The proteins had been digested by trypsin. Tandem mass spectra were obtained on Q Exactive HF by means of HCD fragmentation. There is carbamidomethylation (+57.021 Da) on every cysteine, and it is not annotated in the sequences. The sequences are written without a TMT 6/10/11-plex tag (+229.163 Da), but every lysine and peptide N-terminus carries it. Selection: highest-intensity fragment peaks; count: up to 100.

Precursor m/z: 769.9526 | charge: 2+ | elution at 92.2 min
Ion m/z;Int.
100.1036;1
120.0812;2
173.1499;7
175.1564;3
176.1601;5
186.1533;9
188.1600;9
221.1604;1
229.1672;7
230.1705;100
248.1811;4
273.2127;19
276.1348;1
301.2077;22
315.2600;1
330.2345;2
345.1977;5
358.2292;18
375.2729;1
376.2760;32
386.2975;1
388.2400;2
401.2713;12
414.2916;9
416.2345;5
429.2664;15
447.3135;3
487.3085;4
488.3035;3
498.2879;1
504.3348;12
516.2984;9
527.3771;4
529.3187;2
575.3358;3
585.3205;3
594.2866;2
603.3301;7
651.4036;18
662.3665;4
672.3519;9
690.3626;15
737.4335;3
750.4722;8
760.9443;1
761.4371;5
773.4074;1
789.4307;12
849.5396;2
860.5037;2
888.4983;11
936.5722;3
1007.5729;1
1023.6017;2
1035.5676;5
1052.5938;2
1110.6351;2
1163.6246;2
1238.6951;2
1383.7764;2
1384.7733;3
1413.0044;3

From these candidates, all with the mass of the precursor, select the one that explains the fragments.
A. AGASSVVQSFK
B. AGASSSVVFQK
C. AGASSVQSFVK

AGASSSVVFQK, listed as B. b and y ion matches: 11 for A, 19 for B and 11 for C.

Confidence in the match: 0.99
Annotated peaks: 120.08 is imm F | 230.17 is cleaved tag | 273.21 is a1+ | 276.13 is int. FQ | 301.21 is b1+ | 330.23 is a2+ | 358.23 is b2+ | 376.28 is y1+ | 401.27 is a3+ | 429.27 is b3+ | 487.31 is y2-NH3+ | 488.30 is a4+ | 498.29 is b4-H2O+ | 504.33 is y2+ | 516.30 is b4+ | 575.34 is a5+ | 585.32 is b5-H2O+ | 603.33 is b5+ | 651.40 is y3+ | 662.37 is a6+ | 672.35 is b6-H2O+ | 690.36 is b6+ | 750.47 is y4+ | 760.94 is parent-H2O++ | 761.44 is parent-NH3++ | 789.43 is b7+ | 849.54 is y5+ | 860.50 is a8+ | 888.50 is b8+ | 936.57 is y6+ | 1007.57 is a9+ | 1023.60 is y7+ | 1035.57 is b9+ | 1110.64 is y8+ | 1163.62 is b10+ | 1238.70 is y10+